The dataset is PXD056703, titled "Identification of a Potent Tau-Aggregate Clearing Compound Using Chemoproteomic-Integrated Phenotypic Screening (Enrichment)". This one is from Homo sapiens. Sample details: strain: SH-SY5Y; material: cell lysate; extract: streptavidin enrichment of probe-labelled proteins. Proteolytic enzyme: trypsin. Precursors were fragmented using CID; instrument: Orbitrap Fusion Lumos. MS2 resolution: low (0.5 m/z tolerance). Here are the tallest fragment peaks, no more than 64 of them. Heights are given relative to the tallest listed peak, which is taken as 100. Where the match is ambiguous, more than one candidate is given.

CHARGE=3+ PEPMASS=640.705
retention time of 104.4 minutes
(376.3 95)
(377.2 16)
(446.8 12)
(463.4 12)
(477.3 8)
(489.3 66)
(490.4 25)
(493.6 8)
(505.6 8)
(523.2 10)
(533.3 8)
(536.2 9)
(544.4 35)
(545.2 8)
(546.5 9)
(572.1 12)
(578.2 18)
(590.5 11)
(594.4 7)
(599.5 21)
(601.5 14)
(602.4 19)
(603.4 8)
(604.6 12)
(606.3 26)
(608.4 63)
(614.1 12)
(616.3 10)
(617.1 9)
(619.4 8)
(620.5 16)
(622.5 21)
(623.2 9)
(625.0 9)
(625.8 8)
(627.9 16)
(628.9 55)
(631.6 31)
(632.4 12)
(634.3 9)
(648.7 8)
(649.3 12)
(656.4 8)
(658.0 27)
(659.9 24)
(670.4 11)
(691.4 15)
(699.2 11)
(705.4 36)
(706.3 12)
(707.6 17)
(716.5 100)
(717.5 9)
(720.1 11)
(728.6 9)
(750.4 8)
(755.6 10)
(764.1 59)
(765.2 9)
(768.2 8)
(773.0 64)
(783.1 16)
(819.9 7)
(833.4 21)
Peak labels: y1 (376.3), y2 (489.3), y3 (602.4), y7 2+ (544.4), y8 2+ (608.4), y9 2+ (658.0), b5 (606.3), b6 (705.4), b7 (833.4), b11 2+ (659.9), b12 2+ (716.5), b13 2+ (773.0), b13-H2O 2+ (764.1), y1 13C (377.2), y2 13C (490.4), y3 13C (603.4), b6 13C (706.3)
Proposed sequence: YLESLVQTQQQLIK(tmt)
Certainty: high, 99%
Modified residues: a TMT 6/10/11-plex tag on K14 | Theoretical neutral mass: 1919.0931 Da | Explained intensity: 55% | Bonds covered: 6 of 13 | Taxon: Homo sapiens | Neutral mass: 1919.093 Da